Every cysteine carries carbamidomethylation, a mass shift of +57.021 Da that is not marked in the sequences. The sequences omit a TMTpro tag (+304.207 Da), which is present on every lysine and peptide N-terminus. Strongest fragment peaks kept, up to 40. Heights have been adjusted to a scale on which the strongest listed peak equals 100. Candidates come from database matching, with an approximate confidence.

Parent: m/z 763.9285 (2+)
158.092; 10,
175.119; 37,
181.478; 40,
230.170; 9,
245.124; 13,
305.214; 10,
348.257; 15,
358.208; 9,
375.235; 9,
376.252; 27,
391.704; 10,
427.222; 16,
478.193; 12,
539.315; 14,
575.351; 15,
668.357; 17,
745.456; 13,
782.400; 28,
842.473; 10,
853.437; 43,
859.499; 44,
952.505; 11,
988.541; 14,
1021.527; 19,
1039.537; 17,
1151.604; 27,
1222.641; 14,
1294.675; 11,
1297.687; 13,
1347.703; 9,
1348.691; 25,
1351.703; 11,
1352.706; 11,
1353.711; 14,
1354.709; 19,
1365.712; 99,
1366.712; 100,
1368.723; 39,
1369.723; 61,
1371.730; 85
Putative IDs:
1. AYENAVSILSR - 99%
PTMs: only the fixed ones
Share of listed intensity explained: 41%
Backbone bonds with an ion: 9 of 10
Protein match: Golgin subfamily A member 3 (Golga3, P55937)
Residues: 994-1004
Species: Mus musculus
Precursor neutral mass: 1525.842 Da
Annotated peaks: y1-NH3+ at 158.092; y1+ at 175.119; y2-NH3+ at 245.124; tag ion at 305.214; a1+ at 348.257; y3-NH3+ at 358.208; y3+ at 375.235; b1+ at 376.252; int. YENA at 478.193; b2+ at 539.315; y5+ at 575.351; b3+ at 668.357; y7+ at 745.456; b4+ at 782.400; y8-NH3+ at 842.473; b5+ at 853.437; y8+ at 859.499; b6+ at 952.505; y9+ at 988.541; b7-H2O+ at 1021.527; b7+ at 1039.537; y10+ at 1151.604

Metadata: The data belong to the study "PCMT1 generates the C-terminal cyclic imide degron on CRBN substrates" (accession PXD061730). Species in the dataset: Homo sapiens and Mus musculus. Proteolysis: trypsin. Mass spectrometer: Orbitrap Eclipse. Fragmentation method: HCD.